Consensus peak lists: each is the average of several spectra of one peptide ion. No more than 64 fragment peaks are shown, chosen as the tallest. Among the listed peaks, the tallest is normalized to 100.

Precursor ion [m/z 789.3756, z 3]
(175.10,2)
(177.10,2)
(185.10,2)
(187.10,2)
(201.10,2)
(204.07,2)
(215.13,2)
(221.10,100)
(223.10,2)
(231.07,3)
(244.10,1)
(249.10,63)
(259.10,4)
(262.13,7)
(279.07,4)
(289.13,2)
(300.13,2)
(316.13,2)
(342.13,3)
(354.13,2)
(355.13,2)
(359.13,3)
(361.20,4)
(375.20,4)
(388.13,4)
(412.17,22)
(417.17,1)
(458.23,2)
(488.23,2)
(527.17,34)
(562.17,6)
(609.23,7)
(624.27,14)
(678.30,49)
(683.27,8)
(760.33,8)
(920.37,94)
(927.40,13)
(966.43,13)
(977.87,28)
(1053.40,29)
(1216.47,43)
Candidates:
1. TFYDPGEQIVYSC[Carbamidomethyl]KPGYVSR - confident, 99%
Backbone bonds with an ion: 11 of 19
Residues whose order the peaks leave open: T1-F2, G6-V10, C13-K14, P15-Y17
Identified fragments: 175.10 = y1 +R, 262.13 = y2 +S, 361.20 = y3 +V, 678.30 = y6 +PGY, 966.43 = y8 +C[Carbamidomethyl]K, 1053.40 = y9 +S, 1216.47 = y10 +Y, 609.23 = y10++, 977.87 = y17++, 249.10 = b2 +TF, 412.17 = b3 +Y, 527.17 = b4 +D, 624.27 = b5 +P, 231.07 = b2-H2O, 221.10 = a2, 920.37 = y16++ or b8-H2O

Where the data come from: Source species: Rattus norvegicus. Spectra were acquired by CID fragmentation. Expect fragment mass errors of up to 0.5 m/z.